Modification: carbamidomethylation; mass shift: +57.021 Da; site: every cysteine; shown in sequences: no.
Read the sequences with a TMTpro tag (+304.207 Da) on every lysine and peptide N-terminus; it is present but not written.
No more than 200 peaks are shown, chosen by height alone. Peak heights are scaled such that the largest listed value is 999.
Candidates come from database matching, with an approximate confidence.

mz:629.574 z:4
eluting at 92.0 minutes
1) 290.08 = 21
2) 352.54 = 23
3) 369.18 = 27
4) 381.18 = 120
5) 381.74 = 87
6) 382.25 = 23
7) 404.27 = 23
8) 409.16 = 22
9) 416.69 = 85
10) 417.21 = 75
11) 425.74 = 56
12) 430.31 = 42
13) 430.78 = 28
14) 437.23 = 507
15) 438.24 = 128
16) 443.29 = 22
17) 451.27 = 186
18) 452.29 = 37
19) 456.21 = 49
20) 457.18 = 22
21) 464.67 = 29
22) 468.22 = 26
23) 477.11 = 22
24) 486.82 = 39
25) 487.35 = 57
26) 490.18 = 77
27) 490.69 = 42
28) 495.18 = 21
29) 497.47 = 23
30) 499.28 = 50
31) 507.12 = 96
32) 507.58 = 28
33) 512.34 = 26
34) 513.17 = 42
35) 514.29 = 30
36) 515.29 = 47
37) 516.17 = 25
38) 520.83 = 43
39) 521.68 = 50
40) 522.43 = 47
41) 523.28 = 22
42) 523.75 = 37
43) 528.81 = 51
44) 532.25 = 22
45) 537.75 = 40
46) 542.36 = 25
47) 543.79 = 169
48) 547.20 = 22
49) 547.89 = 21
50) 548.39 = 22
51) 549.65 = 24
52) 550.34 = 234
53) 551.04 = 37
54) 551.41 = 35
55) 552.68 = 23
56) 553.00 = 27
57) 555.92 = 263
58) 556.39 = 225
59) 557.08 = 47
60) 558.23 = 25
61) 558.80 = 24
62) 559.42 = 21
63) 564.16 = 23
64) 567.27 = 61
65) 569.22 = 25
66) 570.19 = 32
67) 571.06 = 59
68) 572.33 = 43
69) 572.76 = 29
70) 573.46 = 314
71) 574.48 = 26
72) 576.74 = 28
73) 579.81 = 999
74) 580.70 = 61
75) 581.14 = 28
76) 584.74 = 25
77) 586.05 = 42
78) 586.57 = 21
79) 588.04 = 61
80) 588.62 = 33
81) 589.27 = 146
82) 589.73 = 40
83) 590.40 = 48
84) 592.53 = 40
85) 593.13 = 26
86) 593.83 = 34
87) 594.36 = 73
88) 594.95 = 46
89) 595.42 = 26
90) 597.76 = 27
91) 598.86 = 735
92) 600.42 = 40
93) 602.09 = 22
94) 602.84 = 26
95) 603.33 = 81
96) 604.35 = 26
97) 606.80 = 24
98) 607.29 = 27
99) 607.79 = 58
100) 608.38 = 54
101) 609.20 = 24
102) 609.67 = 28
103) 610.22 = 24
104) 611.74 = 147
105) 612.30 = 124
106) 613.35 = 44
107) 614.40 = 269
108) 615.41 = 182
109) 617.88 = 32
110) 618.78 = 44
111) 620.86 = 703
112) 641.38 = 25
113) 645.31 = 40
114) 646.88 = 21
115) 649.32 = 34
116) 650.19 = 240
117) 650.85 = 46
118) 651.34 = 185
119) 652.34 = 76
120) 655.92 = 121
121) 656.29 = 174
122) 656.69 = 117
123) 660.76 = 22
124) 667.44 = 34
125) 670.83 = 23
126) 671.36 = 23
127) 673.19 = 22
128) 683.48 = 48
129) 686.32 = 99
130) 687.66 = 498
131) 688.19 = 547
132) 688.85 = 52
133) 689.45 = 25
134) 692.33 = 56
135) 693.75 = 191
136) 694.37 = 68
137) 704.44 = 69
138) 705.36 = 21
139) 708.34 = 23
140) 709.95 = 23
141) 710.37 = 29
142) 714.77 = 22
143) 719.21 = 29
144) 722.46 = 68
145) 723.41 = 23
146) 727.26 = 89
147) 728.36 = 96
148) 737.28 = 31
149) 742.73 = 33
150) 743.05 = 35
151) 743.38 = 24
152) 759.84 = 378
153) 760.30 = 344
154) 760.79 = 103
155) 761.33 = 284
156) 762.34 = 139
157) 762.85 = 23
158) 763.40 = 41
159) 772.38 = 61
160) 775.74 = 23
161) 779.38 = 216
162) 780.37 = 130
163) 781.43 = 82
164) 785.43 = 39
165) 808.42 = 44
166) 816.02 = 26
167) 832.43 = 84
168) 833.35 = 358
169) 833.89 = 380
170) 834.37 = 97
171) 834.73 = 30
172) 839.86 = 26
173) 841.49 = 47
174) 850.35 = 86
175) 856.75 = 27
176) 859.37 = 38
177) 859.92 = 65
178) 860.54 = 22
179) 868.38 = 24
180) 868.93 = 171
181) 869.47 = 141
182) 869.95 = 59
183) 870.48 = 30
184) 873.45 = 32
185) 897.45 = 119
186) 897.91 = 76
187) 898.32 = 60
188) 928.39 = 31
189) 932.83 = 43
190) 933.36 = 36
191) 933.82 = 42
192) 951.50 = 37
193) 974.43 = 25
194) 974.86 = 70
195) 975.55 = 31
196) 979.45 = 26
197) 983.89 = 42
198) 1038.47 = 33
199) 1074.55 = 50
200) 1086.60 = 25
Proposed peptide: NFTLPGHENGFFAGATLFDR, probability 99%
Modified residues: only the fixed ones; Formula: C110[13C]7H168N28[15N]2O32; Calculated monoisotopic mass: 2514.2616 Da; Cleavages seen: 7 of 19; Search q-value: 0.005; From protein: methylmalonate-semialdehyde dehydrogenase (CoA acylating) (KY5_7614, A0A291QM61); Location: 354-373; Observed mass: 2514.267 Da
Assignments:
437.23: y3
550.34: y4
779.38: y7
850.35: y8
686.32: b10 2+
759.84: b11 2+
833.89: b12 2+
897.45: b14 2+
832.43: y8-H2O
438.24: y3 M+1

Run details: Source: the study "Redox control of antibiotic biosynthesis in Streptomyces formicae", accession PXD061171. Organism(s): Streptomyces formicae. Sample conditions: material: whole-cell biomass; medium: SFM agar; time: 5 days growth. Digestion of the proteins employed trypsin. Fragmentation by CID; spectra measured on Orbitrap Eclipse. Fragment m/z values are accurate only to about 0.5.